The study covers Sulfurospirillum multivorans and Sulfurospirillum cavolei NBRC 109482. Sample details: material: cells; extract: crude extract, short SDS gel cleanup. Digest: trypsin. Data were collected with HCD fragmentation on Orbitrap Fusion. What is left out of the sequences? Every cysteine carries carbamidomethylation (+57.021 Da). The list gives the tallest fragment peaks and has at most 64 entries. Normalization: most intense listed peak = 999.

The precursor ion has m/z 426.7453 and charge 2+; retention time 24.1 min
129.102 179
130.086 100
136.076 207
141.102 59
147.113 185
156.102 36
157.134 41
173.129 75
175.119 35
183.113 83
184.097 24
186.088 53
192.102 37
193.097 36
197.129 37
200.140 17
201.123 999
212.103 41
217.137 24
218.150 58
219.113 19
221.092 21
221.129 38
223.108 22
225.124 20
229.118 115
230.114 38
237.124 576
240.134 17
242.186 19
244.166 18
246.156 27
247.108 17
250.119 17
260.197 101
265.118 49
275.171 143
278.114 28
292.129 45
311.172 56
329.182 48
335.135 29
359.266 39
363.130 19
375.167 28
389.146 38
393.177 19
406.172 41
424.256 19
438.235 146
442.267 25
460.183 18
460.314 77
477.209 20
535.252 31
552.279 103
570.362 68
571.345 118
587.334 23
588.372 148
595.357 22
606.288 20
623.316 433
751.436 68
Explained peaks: y1-H2O at 129.102 | y1-NH3 at 130.086 | Y immonium at 136.076 | y1 at 147.113 | a2 at 237.124 | y2-H2O at 242.186 | b2-H2O at 247.108 | y2 at 260.197 | b2 at 265.118 | internal-QTV-H2O at 311.172 | internal-QTV at 329.182 | y3 at 359.266 | b3-H2O at 375.167 | b3 at 393.177 | internal-QTVL at 442.267 | y4 at 460.314 | y5-H2O at 570.362 | y5-NH3 at 571.345 | y5 at 588.372 | y6 at 751.436
Candidate sequences: {"TYQTVLK": "99%"}
Molecular formula: C39H65N9O12
Theoretical neutral mass: 851.4753 Da
Precursor error: +0.9 ppm
Cleavages seen: 6 of 6
Protein: NAD(P)H oxidoreductase YrkL-like (SMUL_2606, A0AA86AQ60)
Protein positions: 167-173
Measured neutral mass: 851.476 Da
Another precursor seems to contribute: DLANYGAK/2 at m/z 426.22, with y2 at 218.150 | b2 at 229.118 | y3 at 275.171 | y4 at 438.235 | y5 at 552.279 | y6 at 623.316